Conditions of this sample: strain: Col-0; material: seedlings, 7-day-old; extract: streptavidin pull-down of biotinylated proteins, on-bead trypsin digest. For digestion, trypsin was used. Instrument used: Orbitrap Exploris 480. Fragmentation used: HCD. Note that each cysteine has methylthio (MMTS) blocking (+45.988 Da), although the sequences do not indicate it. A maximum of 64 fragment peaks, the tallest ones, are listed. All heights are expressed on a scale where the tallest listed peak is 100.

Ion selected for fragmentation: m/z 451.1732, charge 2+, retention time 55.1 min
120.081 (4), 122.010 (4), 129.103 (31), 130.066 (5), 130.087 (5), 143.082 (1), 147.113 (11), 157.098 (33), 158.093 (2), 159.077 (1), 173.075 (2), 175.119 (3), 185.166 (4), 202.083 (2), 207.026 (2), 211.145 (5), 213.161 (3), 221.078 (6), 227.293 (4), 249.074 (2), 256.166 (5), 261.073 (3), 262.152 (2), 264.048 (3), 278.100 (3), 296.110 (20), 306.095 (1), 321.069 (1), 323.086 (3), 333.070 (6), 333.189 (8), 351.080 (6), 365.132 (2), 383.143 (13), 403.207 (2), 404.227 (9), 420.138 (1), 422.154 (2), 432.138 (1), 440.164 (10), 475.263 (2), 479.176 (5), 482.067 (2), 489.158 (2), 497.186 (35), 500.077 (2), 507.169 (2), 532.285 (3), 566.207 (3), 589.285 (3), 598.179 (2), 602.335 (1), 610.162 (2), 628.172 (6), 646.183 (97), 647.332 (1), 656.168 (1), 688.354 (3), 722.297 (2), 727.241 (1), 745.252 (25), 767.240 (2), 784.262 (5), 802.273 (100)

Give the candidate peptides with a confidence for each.
#1 VGVCGGSCK (99%)

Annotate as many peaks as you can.
  129.10 a2
  130.09 y1-NH3
  147.11 y1
  157.10 b2
  202.08 int. GGS
  207.03 int. CG
  221.08 int. VC-CO
  249.07 int. VC
  256.17 b3
  264.05 int. CGG
  278.10 y2-H2O
  296.11 y2
  306.10 int. GVC
  351.08 int. CGGS
  365.13 y3-H2O
  383.14 y3
  422.15 y4-H2O
  440.16 y4
  479.18 y5-H2O
  497.19 y5
  628.17 y6-H2O
  646.18 y6
  727.24 y7-H2O
  745.25 y7
  784.26 y8-H2O
  802.27 y8

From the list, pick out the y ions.
y1, y2, y3, y4, y5, y6, y7 and y8.

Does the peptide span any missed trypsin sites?
No site was missed.

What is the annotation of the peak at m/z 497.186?
That peak, m/z 497.186, is y5: the last 5 residues (GGSCK), charge 1+.